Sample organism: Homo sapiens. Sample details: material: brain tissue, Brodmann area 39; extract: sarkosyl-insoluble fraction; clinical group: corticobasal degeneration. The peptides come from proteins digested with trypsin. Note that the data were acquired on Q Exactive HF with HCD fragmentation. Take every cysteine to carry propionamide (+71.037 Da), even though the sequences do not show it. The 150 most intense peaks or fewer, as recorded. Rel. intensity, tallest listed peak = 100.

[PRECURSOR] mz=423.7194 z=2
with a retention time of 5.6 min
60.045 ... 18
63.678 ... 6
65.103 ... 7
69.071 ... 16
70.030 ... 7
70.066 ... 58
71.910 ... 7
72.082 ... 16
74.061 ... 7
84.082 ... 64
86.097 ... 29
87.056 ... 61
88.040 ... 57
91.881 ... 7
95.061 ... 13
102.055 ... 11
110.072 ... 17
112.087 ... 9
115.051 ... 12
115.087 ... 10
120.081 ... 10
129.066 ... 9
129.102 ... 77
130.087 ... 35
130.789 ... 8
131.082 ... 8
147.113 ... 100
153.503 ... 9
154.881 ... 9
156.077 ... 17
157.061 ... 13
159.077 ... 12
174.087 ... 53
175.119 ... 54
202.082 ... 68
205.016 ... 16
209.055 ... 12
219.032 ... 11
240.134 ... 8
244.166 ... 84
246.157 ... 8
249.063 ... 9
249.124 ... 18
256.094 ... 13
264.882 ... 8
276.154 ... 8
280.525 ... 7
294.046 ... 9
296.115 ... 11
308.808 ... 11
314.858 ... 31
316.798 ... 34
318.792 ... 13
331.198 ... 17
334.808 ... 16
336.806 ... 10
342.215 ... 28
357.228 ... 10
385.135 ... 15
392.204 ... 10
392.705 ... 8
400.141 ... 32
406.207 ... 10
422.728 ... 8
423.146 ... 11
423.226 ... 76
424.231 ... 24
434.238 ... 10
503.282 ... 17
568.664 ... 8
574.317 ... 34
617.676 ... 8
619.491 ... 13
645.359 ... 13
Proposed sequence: NSAAATSPK
Conf.: 99%
Mods: none; Chemical formula: C34H59N11O14; Calculated monoisotopic mass: 845.4243 Da; Precursor error: -0.1 ppm; Share of listed intensity explained: 45%; Cleavages seen: 6 of 8; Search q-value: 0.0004; Source protein: Calcium/calmodulin-dependent protein kinase type II subunit beta (CAMK2B, Q13554); Location: 361-369; Protein's organism: Homo sapiens; Neutral mass: 845.424 Da; Order taken from the database: N1-S2, A5-T6
Labelled peaks:
60.05 imm. S
70.07 imm. P
74.06 imm. T
84.08 imm. K-17
87.06 a1
129.10 y1-18
130.09 y1-17
147.11 y1
174.09 a2
202.08 b2
244.17 y2
256.09 b3-17
331.20 y3
503.28 y5
574.32 y6
645.36 y7